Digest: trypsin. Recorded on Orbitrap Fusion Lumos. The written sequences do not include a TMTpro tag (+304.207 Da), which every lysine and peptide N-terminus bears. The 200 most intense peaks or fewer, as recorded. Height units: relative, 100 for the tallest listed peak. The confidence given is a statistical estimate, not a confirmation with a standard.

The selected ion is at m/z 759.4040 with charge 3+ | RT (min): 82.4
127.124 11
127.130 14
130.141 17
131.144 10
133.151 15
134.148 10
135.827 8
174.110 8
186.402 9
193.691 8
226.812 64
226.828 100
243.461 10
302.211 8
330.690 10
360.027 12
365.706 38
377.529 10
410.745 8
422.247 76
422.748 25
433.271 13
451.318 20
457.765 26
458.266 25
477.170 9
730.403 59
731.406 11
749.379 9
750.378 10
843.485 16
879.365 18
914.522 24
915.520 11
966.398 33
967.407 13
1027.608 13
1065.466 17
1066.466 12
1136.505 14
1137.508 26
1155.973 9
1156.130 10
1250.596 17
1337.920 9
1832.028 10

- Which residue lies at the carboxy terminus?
  R (arginine).

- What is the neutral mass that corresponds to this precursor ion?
  Computed: 2275.190 Da. Method: (m/z − 1.00728) × 3.

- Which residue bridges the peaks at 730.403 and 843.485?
  The gap is 113.082, which matches leucine or isoleucine (L/I), residue mass 113.084.

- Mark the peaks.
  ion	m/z
y(7)	879.365
y(8) +S	966.398
y(9) +V	1065.466
y(10) +A	1136.505
b(1) +Q	433.271
b(4) +PEA	730.403
b(5) +L	843.485
b(6) +A	914.522
b(7) +L	1027.608
reporter ion	127.124
reporter ion	127.130
reporter ion	130.141
reporter ion	131.144
reporter ion	133.151
reporter ion	134.148
b(4) iso1	731.406
b(6) iso1	915.520
y(8) iso1	967.407
y(9) iso1	1066.466

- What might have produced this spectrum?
  1. QPEALALIAVSSETEEER [99%]

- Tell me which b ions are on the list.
  b1, b4, b5, b6 and b7.